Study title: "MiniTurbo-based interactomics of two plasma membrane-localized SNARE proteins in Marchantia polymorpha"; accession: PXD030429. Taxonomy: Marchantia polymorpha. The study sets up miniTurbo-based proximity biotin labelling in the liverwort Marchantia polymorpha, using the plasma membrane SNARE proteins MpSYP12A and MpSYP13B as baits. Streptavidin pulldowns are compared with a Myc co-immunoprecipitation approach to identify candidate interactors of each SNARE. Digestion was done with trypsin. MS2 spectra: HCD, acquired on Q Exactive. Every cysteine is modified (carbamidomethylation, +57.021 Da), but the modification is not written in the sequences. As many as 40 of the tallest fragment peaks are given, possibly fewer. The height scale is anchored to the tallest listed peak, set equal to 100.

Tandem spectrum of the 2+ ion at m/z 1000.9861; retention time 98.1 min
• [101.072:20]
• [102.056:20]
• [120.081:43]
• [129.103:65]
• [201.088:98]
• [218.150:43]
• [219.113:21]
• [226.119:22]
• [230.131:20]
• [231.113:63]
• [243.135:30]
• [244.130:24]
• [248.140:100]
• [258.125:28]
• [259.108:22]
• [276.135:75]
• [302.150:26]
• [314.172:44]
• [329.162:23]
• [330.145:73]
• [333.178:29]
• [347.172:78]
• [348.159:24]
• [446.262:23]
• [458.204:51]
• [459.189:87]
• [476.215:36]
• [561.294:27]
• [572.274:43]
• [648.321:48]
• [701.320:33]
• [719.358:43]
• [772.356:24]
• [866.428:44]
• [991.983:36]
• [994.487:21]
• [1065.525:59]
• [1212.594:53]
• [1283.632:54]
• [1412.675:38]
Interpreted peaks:
* 648.321 = y6
* 994.487 = y9 +AQF
* 1212.594 = y11 +AF
* 347.172 = b3 +AQF
* 129.103 = y1-H2O
* 244.130 = y2-H2O
* 719.358 = y13-NH3++
* 329.162 = b3-H2O
* 330.145 = b3-NH3
* 772.356 = b7-NH3
* 991.983 = precursor-H2O++
* 314.172 = internal AEL
* 476.215 = internal QFAE
* 101.072 = imm. Q
* 102.056 = imm. E
* 120.081 = imm. F
Sequence: AQFAELEAFAQFASDLDK
Certainty: low, 55%
Precursor neutral mass: 1999.958 Da